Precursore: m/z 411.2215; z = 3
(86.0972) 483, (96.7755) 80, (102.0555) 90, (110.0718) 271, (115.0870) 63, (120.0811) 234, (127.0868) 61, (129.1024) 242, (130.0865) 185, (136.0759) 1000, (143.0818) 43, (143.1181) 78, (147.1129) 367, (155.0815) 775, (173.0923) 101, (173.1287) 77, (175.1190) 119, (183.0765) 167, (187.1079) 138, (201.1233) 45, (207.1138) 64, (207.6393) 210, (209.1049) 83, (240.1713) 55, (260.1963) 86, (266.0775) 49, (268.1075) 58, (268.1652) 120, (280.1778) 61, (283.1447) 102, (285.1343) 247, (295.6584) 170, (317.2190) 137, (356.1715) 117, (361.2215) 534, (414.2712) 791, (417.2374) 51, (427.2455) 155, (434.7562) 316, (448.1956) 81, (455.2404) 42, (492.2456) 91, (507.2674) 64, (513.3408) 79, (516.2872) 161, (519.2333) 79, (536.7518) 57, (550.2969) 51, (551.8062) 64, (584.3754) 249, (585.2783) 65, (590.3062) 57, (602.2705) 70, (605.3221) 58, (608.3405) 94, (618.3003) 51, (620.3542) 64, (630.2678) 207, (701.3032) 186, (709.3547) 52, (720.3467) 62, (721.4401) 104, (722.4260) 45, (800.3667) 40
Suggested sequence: EAYFHAVPGLK (50%) / EAYFHAVPGIK (50%)
These differ only by I and L, which have the same mass.
Measured neutral mass: 1230.643 Da
Identified fragments, taking the likeliest candidate: 86.10 [imm(L/I)]; 102.06 [a1]; 110.07 [imm(H)]; 120.08 [imm(F)]; 127.09 [PG-CO internal]; 129.10 [y1-H2O]; 130.09 [y1-NH3]; 136.08 [imm(Y)]; 147.11 [y1]; 155.08 [PG internal]; 173.09 [a2]; 183.08 [b2-H2O]; 207.64 [y4^2]; 209.10 [HA internal]; 260.20 [y2]; 268.17 [AVP internal]; 285.13 [FH internal]; 317.22 [y3]; 356.17 [FHA internal]; 361.22 [y7^2]; 414.27 [y4]; 434.76 [y8^2]; 448.20 [YFH internal]; 455.24 [FHAV internal]; 513.34 [y5]; 516.29 [y9^2]; 519.23 [AYFH internal]; 551.81 [y10^2]; 584.38 [y6]; 630.27 [b5-H2O]; 701.30 [b6-H2O]; 721.44 [y7]; 800.37 [b7-H2O]

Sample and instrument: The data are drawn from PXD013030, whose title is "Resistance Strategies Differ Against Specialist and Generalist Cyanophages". Sample conditions: organism: Synechococcus; treatment: cyanophage infection. Enzymatic digestion was performed using trypsin. Peptides were fragmented with HCD and the spectra were recorded on Q Exactive.